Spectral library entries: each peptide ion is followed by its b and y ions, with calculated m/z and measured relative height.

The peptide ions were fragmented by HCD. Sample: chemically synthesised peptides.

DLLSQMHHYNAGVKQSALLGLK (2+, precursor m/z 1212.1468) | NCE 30
147.11|8 = y1
229.12|15 = b2
260.20|7 = y2
317.22|42 = y3
342.20|20 = b3
429.23|8 = b4
430.30|61 = y4
543.39|36 = y5
557.29|11 = b5
614.42|18 = y6
688.33|21 = b6
701.46|34 = y7
733.85|4 = b13^2+
799.95|12 = y15^2+
825.39|70 = b7
829.51|27 = y8
861.92|12 = b15^2+
868.48|69 = y16^2+
934.00|30 = y17^2+
940.96|21 = b17^2+
957.61|36 = y9
962.45|59 = b8
997.50|44 = b18^2+
1041.55|43 = y19^2+
1054.04|88 = b19^2+
1082.55|60 = b20^2+
1098.09|25 = y20^2+
1113.70|22 = y11
1125.51|48 = b9
1139.09|100 = b21^2+
1154.63|77 = y21^2+
1184.74|20 = y12
1239.56|26 = b10
1298.78|29 = y13
1310.59|20 = b11
1367.62|9 = b12
1461.84|21 = y14
1466.68|16 = b13
1598.90|13 = y15

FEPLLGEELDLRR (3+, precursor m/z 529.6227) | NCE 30
175.12|3 = y1
222.66|5 = y3^2+
277.12|11 = b2
336.71|1 = y5^2+
401.23|2 = y6^2+
444.30|4 = y3
465.75|1 = y7^2+
494.26|12 = y8^2+
550.81|34 = y9^2+
607.35|17 = y10^2+
655.88|100 = y11^2+
720.40|2 = y12^2+
801.46|1 = y6
987.52|1 = y8
1100.61|1 = y9

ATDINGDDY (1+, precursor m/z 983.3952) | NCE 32
173.09|10 = b2
182.08|10 = y1
288.12|100 = b3
297.11|12 = y2
401.20|7 = b4
572.27|3 = b6
583.20|5 = y5

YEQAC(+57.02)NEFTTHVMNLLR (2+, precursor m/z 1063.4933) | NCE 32
175.12|59 = y1
288.20|24 = y2
293.11|58 = b2
401.29|21 = y3
421.17|76 = b3
492.21|32 = b4
515.33|34 = y4
646.37|100 = y5
652.24|7 = b5
745.44|68 = y6
817.89|7 = y13^2+
853.41|8 = y14^2+
882.50|69 = y7
895.33|13 = b7
983.55|69 = y8
1084.59|73 = y9
1231.66|57 = y10
1360.70|26 = y11
1474.75|31 = y12
1634.78|22 = y13
1705.81|10 = y14

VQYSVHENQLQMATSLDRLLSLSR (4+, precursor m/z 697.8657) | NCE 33
175.12|9 = y1
228.13|60 = b2
391.20|3 = b3
422.77|22 = y7^2+
479.22|3 = b8^2+
480.29|4 = y8^2+
536.83|3 = y9^2+
543.25|17 = b9^2+
577.30|3 = b5
580.34|9 = y10^2+
630.87|37 = y11^2+
663.83|5 = b11^2+
666.39|60 = y12^2+
692.37|4 = y18^3+
731.91|86 = y13^2+
738.05|48 = y19^3+
771.08|11 = y20^3+
795.94|78 = y14^2+
800.09|16 = y21^3+
843.10|6 = b22^3+
852.48|28 = y15^2+
854.44|100 = y22^3+
897.13|6 = y23^3+
916.51|10 = y16^2+
973.53|25 = y17^2+
1038.05|21 = y18^2+
1085.50|12 = b9
1106.58|12 = y19^2+
1198.59|5 = b10

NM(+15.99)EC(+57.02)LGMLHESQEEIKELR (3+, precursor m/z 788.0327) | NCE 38
175.12|40 = y1
262.09|69 = b2
273.17|2 = y4^2+
288.20|71 = y2
391.13|18 = b3
417.25|23 = y3
545.34|34 = y4
551.16|3 = b4
566.30|2 = y9^2+
630.83|3 = y10^2+
658.42|35 = y5
699.35|60 = y11^2+
755.90|22 = y12^2+
787.47|100 = y6
821.42|6 = y13^2+
849.93|28 = y14^2+
906.47|12 = y15^2+
916.51|32 = y7
986.48|15 = y16^2+
1044.57|17 = y8
1051.01|9 = y17^2+
1131.60|86 = y9
1260.64|65 = y10
1397.70|32 = y11
1510.79|8 = y12

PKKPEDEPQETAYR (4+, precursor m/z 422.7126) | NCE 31
175.12|42 = y1
205.11|3 = y3^2+
226.15|17 = b2
255.64|6 = y4^2+
338.18|56 = y2
348.19|22 = b6^2+
354.25|6 = b3
409.22|87 = y3
412.71|100 = b7^2+
461.24|44 = b8^2+
510.27|85 = y4
525.27|53 = b9^2+
589.79|16 = b10^2+
639.31|46 = y5
640.31|14 = b11^2+
695.37|13 = b6
824.41|27 = b7

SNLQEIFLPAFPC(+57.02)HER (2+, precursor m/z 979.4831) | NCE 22
175.12|2 = y1
202.08|3 = b2
304.16|2 = y2
315.17|3 = b3
443.22|3 = b4
572.27|12 = b5
685.35|11 = b6
698.30|17 = y5
758.37|2 = y12^2+
822.40|5 = y13^2+
832.42|13 = b7
845.37|6 = y6
878.95|6 = y14^2+
916.41|2 = y7
945.50|20 = b8
1013.46|100 = y8
1126.55|19 = y9
1260.66|7 = b11
1273.61|27 = y10
1386.70|12 = y11
1515.74|5 = y12